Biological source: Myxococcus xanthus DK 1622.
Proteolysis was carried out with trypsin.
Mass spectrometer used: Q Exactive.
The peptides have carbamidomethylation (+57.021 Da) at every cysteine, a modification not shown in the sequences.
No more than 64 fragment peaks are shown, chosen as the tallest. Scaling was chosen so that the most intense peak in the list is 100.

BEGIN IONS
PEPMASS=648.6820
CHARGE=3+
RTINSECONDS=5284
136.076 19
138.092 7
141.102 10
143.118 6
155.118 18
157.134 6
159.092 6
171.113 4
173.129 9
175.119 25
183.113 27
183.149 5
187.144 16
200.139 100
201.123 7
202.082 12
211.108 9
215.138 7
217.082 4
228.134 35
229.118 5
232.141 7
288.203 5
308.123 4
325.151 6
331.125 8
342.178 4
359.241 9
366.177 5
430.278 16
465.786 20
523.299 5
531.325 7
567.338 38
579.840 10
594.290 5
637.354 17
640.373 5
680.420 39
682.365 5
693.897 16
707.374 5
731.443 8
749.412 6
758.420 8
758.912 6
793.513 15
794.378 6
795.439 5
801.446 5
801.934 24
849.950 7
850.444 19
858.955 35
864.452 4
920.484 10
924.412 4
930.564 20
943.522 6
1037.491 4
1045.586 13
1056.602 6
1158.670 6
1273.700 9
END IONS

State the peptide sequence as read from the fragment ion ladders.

A precursor at m/z 648.6820 with charge 3+ means a neutral mass of 1943.024 Da.

Reading the y ions from the C-terminus, with water plus a proton (19.018) as the start:
y1 175.119: +156.101 = R
y2 288.203: +113.084 = L/I
y3 359.241: +71.038 = A
y4 430.278: +71.037 = A
y5 567.338: +137.060 = H
y6 680.420: +113.082 = L/I
y7 793.513: +113.093 = L/I
y8 930.564: +137.051 = H
y9 1045.586: +115.022 = D
y10 1158.670: +113.084 = L/I
y11 1273.700: +115.030 = D
How far from the last y ion to MH+? 670.33 = residues not identified by this step

b ladder from the N-terminus, baseline proton = 1.007:
b2 228.134: +227.127 = a gap (could be A + R, or L/I + N, or Q + V, in either order)
b3 342.178: +114.044 = N

From b 342.178, y 1273.700 and the neutral mass: 329.16 = residues not identified by this step

From these steps alone: [gap 227.127]N[gap 329.16]DLDHLLHAALR. L = Leu or Ile.

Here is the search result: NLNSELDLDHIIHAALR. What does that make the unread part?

227.127 Da is NL, whose residues add up to 227.127.
329.16 Da is SEL, whose residues add up to 329.159.
Peptide mass: 1943.022 Da (calculated).

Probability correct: 99%
Annotated peaks:
m/z 200.139: a2
m/z 680.420: y6
m/z 567.338: y5
m/z 228.134: b2
m/z 858.955: y15²⁺
m/z 175.119: y1
m/z 801.934: y14²⁺
m/z 465.786: y8²⁺
m/z 930.564: y8
m/z 850.444: y15-NH3²⁺
m/z 637.354: y11²⁺
m/z 430.278: y4
m/z 693.897: y12²⁺
m/z 793.513: y7
m/z 1045.586: y9
m/z 202.082: internal-NS
m/z 579.840: y10²⁺
m/z 1273.700: y11
m/z 211.108: b2-NH3
m/z 359.241: y3
m/z 331.125: internal-NSE
m/z 758.420: y13²⁺
m/z 201.123: internal-LD-CO
m/z 849.950: y15-H2O²⁺
m/z 325.151: b3-NH3
m/z 1158.670: y10
m/z 749.412: y13-H2O²⁺
m/z 288.203: y2
m/z 523.299: y9²⁺
m/z 229.118: internal-LD
m/z 366.177: internal-LDH
m/z 342.178: b3
m/z 217.082: internal-SE